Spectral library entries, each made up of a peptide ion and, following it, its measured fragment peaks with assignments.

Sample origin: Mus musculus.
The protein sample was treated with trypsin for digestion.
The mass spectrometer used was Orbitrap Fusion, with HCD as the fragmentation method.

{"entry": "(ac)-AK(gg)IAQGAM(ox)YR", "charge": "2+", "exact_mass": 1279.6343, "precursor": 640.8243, "mz": [102.8260, 129.1022, 141.1023, 173.4669, 175.1189, 198.1233, 240.0973, 242.1494, 243.1452, 269.1599, 271.1392, 281.1603, 299.1714, 311.2077, 314.1813, 321.1559, 328.2345, 337.2239, 338.1822, 355.2336, 356.1921, 356.2315, 382.2083, 399.2725, 421.2203, 424.2542, 427.2749, 441.2838, 469.2782, 485.2181, 492.2556, 495.2856, 512.3215, 522.2529, 527.2777, 540.3192, 549.2785, 552.3039, 555.3174, 555.7972, 556.2501, 583.8043, 584.2994, 599.8298, 613.2762, 650.3329, 659.3313, 660.3090, 677.3367, 683.3569, 721.3517, 724.3124, 731.3511, 740.3657, 741.3358, 748.3738, 795.3484, 812.3723, 834.4351, 844.4421, 861.4578, 908.4261, 925.4562, 1103.5825], "intensity": [2, 7, 8, 3, 6, 2, 2, 2, 17, 2, 2, 2, 8, 4, 4, 2, 11, 2, 7, 2, 29, 10, 2, 2, 2, 6, 8, 10, 6, 4, 3, 2, 2, 2, 2, 2, 22, 3, 2, 2, 4, 3, 5, 3, 33, 2, 2, 3, 25, 3, 7, 5, 5, 4, 34, 98, 5, 100, 2, 3, 68, 3, 58, 2], "label": ["", "", "", "", "y(1)", "", "", "", "", "", "", "", "", "", "", "y(2)-17", "int K(gg)I-28", "", "y(2)", "", "b(2)", "int K(gg)I", "", "", "y(3)-64", "", "", "a(3)", "b(3)", "y(3)", "y(4)-64", "", "a(4)", "", "", "b(4)", "y(5)-64", "y(9)-64^2", "", "", "y(4)", "", "y(9)^2", "", "y(5)", "", "", "", "y(6)-64", "", "", "y(6)-17", "", "", "y(6)", "y(7)-64", "y(7)-17", "y(7)", "", "", "y(8)-64", "y(8)-17", "y(8)", ""]}
Reliability: firm, 99%

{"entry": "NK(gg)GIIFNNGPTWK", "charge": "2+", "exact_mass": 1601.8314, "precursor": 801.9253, "mz": [141.1018, 147.1124, 159.0915, 169.0970, 171.1123, 173.4781, 243.1446, 245.0944, 253.1290, 271.1393, 284.1953, 300.1667, 310.1501, 327.2021, 328.1633, 333.1920, 340.1590, 357.1874, 385.2537, 391.2006, 397.1832, 413.2492, 414.2069, 423.2346, 441.2430, 497.2836, 499.2923, 510.2708, 526.3348, 527.2955, 531.2941, 536.3206, 588.3141, 682.3571, 685.3333, 695.8597, 697.3982, 702.3633, 703.3555, 770.4161, 787.4442, 799.3860, 816.3960, 861.4485, 901.4557, 946.4487, 963.4675, 973.4561, 1031.5427, 1056.4950, 1057.4895, 1059.5328, 1076.5519, 1086.5380, 1094.5935, 1095.5653, 1189.6389, 1195.6411, 1212.6630, 1220.5552, 1229.6235, 1246.6606, 1248.6836, 1293.6595], "intensity": [11, 9, 10, 8, 11, 19, 17, 11, 11, 25, 18, 19, 9, 16, 11, 15, 18, 57, 6, 46, 11, 20, 28, 20, 7, 12, 8, 8, 9, 15, 29, 7, 30, 10, 6, 27, 9, 23, 9, 6, 8, 7, 31, 7, 9, 14, 84, 11, 11, 7, 15, 14, 86, 23, 9, 7, 26, 13, 8, 24, 18, 100, 17, 11], "label": ["", "y(1)", "imm(W)", "", "int GI", "", "", "", "", "", "int GII", "int K(gg)G", "", "", "", "y(2)", "b(2)-17", "b(2)", "", "", "b(3)-17", "int K(gg)GI", "b(3)", "", "", "", "", "b(4)-17", "int K(gg)GII", "b(4)", "y(4)", "", "y(5)", "", "y(6)-17", "", "", "y(6)", "", "b(6)-17", "b(6)", "", "y(7)", "", "", "y(8)-17", "y(8)", "", "", "", "", "y(9)-17", "y(9)", "", "", "", "y(10)", "", "", "", "y(11)-17", "y(11)", "", ""]}
Reliability: firm, 99%

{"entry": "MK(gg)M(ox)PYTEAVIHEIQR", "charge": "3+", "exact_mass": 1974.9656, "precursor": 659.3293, "mz": [104.0524, 110.0710, 120.0802, 129.1016, 136.0749, 173.4662, 175.1189, 199.1800, 227.1758, 233.1288, 243.1445, 253.1293, 260.1421, 261.1232, 262.1508, 271.1398, 302.1337, 303.1773, 341.6849, 344.1622, 354.1761, 362.1712, 374.1859, 398.2276, 408.1572, 416.2615, 457.2217, 483.2820, 491.2134, 503.2957, 521.2195, 545.3048, 545.7870, 562.2471, 588.2727, 598.3259, 615.9857, 627.8160, 637.9999, 661.3206, 679.8528, 682.3633, 701.3622, 719.3714, 728.3839, 769.9014, 781.3459, 792.8939, 793.3846, 795.4487, 801.8973, 894.5150, 943.4906, 965.5539, 1018.4827, 1082.4700, 1090.5652, 1094.5923, 1117.5424, 1181.5254, 1195.6394, 1358.6885, 1359.7119, 1455.7577], "intensity": [6, 12, 6, 9, 10, 11, 15, 13, 5, 16, 7, 7, 6, 10, 6, 37, 7, 7, 30, 6, 7, 6, 20, 12, 6, 17, 15, 8, 10, 6, 24, 40, 9, 14, 22, 18, 7, 28, 8, 13, 14, 100, 14, 7, 74, 33, 7, 9, 6, 78, 18, 37, 9, 44, 7, 9, 18, 30, 6, 5, 46, 14, 9, 10], "label": ["imm(M)", "imm(H)", "", "", "imm(Y)", "", "y(1)", "", "", "int PY-28", "", "", "", "int PY", "", "", "int TEA", "y(2)", "y(5)^2", "int PYT-18", "", "int PYT", "b(2)", "y(6)^2", "int M(ox)PY", "y(3)", "b(3)-64", "y(8)^2", "int PYTE", "", "b(3)", "y(4)", "", "int PYTEA", "", "y(10)^2", "", "", "precursor-64^3", "int PYTEAV", "y(11)^2", "y(5)", "", "y(12)-18^2", "y(12)^2", "y(13)-64^2", "", "y(13)-18^2", "y(13)-17^2", "y(6)", "y(13)^2", "y(7)", "", "y(8)", "", "b(8)", "", "y(9)", "", "b(9)", "y(10)", "", "", "y(12)"]}
Reliability: firm, 98%

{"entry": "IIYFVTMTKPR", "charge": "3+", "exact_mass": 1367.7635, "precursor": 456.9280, "mz": [104.0524, 120.0807, 129.1021, 133.0857, 136.0756, 147.1126, 173.4803, 175.0865, 175.1189, 185.1648, 199.1805, 201.1229, 219.1493, 227.1749, 230.1503, 233.0950, 240.1336, 247.1441, 249.1592, 255.1445, 258.1442, 261.0905, 272.1714, 276.1546, 277.1181, 277.1549, 283.1439, 297.1564, 306.1598, 311.1390, 316.6817, 354.1739, 367.2048, 372.1873, 400.2654, 416.7396, 422.2385, 423.2242, 455.2260, 473.2365, 481.2674, 490.2749, 501.3146, 554.2632, 568.3102, 571.8007, 578.3017, 583.3327, 632.3558, 665.2956, 683.3054, 689.3734, 696.4188, 702.4506, 715.3890, 716.3801, 733.4028, 764.3809, 767.4531, 782.3730, 814.4605, 815.4495, 832.4719, 979.5391], "intensity": [4, 49, 11, 11, 52, 7, 4, 6, 8, 4, 54, 6, 13, 11, 4, 5, 5, 5, 12, 4, 11, 4, 12, 7, 4, 10, 60, 4, 4, 33, 3, 7, 14, 5, 6, 7, 5, 11, 5, 3, 4, 8, 24, 11, 9, 5, 13, 5, 35, 9, 15, 4, 3, 4, 5, 5, 100, 4, 5, 6, 4, 5, 75, 30], "label": ["imm(M)", "imm(F)", "", "", "imm(Y)", "", "", "", "y(1)", "", "a(2)", "int VT", "int FV-28", "b(2)", "int TK", "int TM", "", "int FV", "int IY-28", "y(2)-17", "", "", "y(2)", "", "", "int IY", "int YF-28", "", "", "int YF", "y(5)^2", "", "y(6)^2", "", "y(3)", "y(7)^2", "", "", "", "", "y(8)-18^2", "y(8)^2", "y(4)", "", "", "y(9)^2", "", "", "y(5)", "", "", "", "", "", "y(6)-18", "y(6)-17", "y(6)", "", "", "", "y(7)-18", "y(7)-17", "y(7)", "y(8)"]}
Reliability: firm, 99%

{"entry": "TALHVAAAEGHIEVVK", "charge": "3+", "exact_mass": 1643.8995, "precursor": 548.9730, "mz": [110.0712, 129.1021, 130.0862, 143.1169, 145.0970, 147.1126, 173.0920, 173.4757, 209.1399, 223.1547, 237.1345, 246.1806, 251.1498, 345.2492, 350.2175, 362.7206, 372.1649, 391.2321, 395.2412, 423.2341, 443.7289, 453.9168, 469.2181, 474.2918, 491.2714, 491.6111, 508.2493, 515.2930, 515.7740, 522.3038, 526.7916, 529.7732, 536.2804, 557.7866, 562.3076, 564.7908, 586.3142, 587.3780, 593.3382, 611.8428, 636.3148, 636.8342, 637.3098, 650.3255, 650.8356, 664.3776, 680.3713, 700.3688, 708.3269, 724.4332, 735.4154, 736.3921, 779.3691, 781.4549, 864.4566, 878.4376, 910.5031, 921.4834, 936.4742, 977.5039, 981.5370, 1052.5745, 1123.6104, 1222.6732], "intensity": [98, 49, 50, 12, 41, 74, 53, 13, 30, 15, 33, 24, 42, 12, 11, 20, 12, 24, 22, 48, 12, 46, 15, 23, 20, 23, 36, 11, 24, 35, 19, 49, 11, 25, 37, 12, 23, 35, 26, 27, 11, 11, 20, 12, 100, 31, 41, 35, 12, 15, 24, 10, 28, 44, 11, 39, 26, 32, 13, 31, 25, 19, 46, 14], "label": ["imm(H)", "y(1)-18", "y(1)-17", "", "a(2)", "y(1)", "b(2)", "", "int HV-28", "int LH-28", "int HV", "y(2)", "int LH", "y(3)", "int LHV", "y(6)^2", "", "y(7)^2", "a(4)", "b(4)", "", "y(13)^3", "", "y(4)", "y(9)^2", "y(14)^3", "", "y(15)^3", "", "b(5)", "y(10)^2", "b(11)^2", "", "", "y(11)^2", "", "b(12)^2", "y(5)", "b(6)", "y(12)^2", "", "", "", "", "b(13)^2", "b(7)", "y(13)^2", "b(14)^2", "", "y(6)", "b(8)", "", "", "y(7)", "b(9)", "", "y(8)", "b(10)", "", "", "y(9)", "y(10)", "y(11)", "y(12)"]}
Reliability: firm, 99%